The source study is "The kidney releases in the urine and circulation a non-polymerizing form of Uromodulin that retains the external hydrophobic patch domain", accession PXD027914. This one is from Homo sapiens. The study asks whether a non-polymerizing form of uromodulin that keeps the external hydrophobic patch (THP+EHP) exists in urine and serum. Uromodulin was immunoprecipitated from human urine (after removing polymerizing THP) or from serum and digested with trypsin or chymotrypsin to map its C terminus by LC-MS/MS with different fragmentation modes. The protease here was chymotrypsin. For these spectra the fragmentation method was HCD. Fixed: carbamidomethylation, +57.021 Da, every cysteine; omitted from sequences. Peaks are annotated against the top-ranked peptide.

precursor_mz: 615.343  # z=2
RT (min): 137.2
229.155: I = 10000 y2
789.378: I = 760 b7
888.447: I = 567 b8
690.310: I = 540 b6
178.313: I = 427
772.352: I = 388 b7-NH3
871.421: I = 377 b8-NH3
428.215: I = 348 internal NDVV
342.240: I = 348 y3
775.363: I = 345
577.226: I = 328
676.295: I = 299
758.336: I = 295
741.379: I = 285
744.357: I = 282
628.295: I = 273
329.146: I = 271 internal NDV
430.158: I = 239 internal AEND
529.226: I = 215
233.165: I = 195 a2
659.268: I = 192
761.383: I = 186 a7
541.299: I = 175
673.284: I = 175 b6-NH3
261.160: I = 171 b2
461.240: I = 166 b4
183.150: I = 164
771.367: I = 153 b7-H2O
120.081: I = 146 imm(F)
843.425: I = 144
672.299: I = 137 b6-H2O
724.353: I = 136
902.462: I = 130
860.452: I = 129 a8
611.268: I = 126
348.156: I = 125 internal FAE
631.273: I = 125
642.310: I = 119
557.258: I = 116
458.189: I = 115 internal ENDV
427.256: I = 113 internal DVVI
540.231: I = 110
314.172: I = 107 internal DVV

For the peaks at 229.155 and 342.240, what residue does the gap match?
The spacing of 113.085 matches leucine or isoleucine (L/I), whose residue mass is 113.084.

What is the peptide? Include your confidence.
IFAENDVVIPL, 99%

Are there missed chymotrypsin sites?
Yes, 1; the enzyme did not cut after F2.

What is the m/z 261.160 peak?
You are looking at b2 at m/z 261.160, which corresponds to the first 2 residues (IF), charge 1+.

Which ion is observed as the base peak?
The peak at m/z 229.155 belongs to y2, i.e. the last 2 residues (PL), charge 1+.